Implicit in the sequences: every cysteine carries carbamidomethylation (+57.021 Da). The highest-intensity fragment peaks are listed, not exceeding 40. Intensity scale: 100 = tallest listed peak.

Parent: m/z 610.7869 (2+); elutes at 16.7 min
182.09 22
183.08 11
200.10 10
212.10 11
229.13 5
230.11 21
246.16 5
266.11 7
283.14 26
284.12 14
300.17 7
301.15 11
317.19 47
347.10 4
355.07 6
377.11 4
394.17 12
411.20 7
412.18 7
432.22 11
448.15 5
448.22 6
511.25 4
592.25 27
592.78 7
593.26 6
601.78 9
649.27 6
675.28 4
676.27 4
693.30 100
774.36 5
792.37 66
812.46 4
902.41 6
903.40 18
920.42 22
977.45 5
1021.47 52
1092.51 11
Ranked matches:
1. QATQVTCDAAR	99%
Cleavages seen: 9 of 10
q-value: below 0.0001
Protein: Cilia- and flagella-associated protein 206 (LMXM_36_6030, E9AU38)
Marked peaks: 693.30: y6, 792.37: y7, 1021.47: y9, 317.19: y3, 592.25: y5, 283.14: b3-H2O, 920.42: y8, 182.09: b2-H2O, 230.11: int TQ, 903.40: y8-NH3, 284.12: b3-NH3, 212.10: int TQ-H2O, 432.22: y4, 1092.51: y10, 301.15: b3, 183.08: b2-NH3, 200.10: b2, 601.78: prec-H2O++, 411.20: b4-H2O, 412.18: b4-NH3, 300.17: y3-NH3, 902.41: y8-H2O, 229.13: y2-NH3, 246.16: y2, 774.36: y7-H2O, 448.15: int TCDA, 347.10: int CDA, 377.11: int TCD, 676.27: y6-NH3, 675.28: y6-H2O

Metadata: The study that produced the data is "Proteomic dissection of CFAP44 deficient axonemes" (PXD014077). The sample derives from Leishmania mexicana MHOM/GT/2001/U1103. Recorded for this sample: strain: MHOM/GT/2001/U1103 Cas9 T7; material: flagellar skeletons (axonemes) of promastigotes; genotype: parental (Cas9 T7); extract: detergent- and salt-insoluble flagellar skeleton fraction. The peptides result from digestion with trypsin. Precursors were fragmented using HCD; instrument: Q Exactive.